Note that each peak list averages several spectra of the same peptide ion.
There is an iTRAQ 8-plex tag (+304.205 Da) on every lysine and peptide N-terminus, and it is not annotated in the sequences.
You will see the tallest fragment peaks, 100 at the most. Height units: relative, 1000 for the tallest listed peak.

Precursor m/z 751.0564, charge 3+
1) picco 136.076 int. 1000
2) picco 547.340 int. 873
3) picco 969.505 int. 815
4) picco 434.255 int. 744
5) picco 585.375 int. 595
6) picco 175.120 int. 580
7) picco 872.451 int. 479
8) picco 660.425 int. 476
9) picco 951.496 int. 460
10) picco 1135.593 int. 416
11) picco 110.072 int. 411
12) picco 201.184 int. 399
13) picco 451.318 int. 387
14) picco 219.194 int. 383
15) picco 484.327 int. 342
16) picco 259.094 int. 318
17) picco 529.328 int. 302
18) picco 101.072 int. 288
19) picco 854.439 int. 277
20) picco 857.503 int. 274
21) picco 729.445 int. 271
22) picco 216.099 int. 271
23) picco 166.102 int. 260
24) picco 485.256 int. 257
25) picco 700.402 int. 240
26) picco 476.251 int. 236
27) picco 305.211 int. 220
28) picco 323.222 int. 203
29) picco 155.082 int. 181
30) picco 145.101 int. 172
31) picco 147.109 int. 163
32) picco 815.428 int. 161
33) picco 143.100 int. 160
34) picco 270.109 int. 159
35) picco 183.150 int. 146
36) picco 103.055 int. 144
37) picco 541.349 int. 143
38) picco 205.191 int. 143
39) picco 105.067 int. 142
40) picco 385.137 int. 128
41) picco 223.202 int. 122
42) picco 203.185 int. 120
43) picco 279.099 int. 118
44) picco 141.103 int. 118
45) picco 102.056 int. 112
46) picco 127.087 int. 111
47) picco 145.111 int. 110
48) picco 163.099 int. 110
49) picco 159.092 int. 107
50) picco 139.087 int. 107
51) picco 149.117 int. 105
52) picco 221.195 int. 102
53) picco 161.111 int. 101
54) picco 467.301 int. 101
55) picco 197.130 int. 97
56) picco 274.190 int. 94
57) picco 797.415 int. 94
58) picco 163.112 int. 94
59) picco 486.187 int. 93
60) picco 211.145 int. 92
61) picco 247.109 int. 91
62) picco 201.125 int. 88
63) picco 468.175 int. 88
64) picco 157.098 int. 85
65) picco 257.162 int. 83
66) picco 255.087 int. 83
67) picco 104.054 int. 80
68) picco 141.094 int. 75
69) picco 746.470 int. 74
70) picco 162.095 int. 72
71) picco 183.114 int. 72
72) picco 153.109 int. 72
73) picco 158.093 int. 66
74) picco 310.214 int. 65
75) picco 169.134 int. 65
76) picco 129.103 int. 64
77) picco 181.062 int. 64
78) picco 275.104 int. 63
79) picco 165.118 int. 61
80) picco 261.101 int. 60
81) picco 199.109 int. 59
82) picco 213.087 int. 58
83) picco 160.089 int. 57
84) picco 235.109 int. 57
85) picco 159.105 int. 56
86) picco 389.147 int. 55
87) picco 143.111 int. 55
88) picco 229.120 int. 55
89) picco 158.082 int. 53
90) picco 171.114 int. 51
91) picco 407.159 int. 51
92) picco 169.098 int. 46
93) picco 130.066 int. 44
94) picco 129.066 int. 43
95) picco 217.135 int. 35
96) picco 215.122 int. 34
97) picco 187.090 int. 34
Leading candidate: E(-18.01)LLSQYDFPGDDTPIVR
Confidence: firm
Alternatives: none
PTMs: cyclisation to pyroglutamate on E1; Share of listed intensity explained: 45%; Order not fixed by the main ion series: E1-L2, L3-S4, Y6-D7, P14-I15
Labelled peaks: 101.072 imm(Q), 136.076 imm(Y), 158.093 y(1)-NH3, 175.120 y(1), 257.162 y(2)-NH3, 270.109 int. PGD, 274.190 y(2), 305.211 tag ion, 310.214 int. PIV, 385.137 int. PGDD, 407.159 int. QYD, 467.301 y(4)-NH3, 476.251 y(9)-H2O(2+), 484.327 y(4), 485.256 y(9)(2+), 486.187 int. PGDDT, 529.328 b(2), 585.375 y(5), 700.402 y(6), 729.445 b(4), 797.415 y(7)-H2O, 815.428 y(7), 854.439 y(8)-H2O, 857.503 b(5), 872.451 y(8), 951.496 y(9)-H2O, 969.505 y(9), 1135.593 b(7)

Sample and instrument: The analysed material came from Escherichia coli. Tandem mass spectra were obtained by HCD.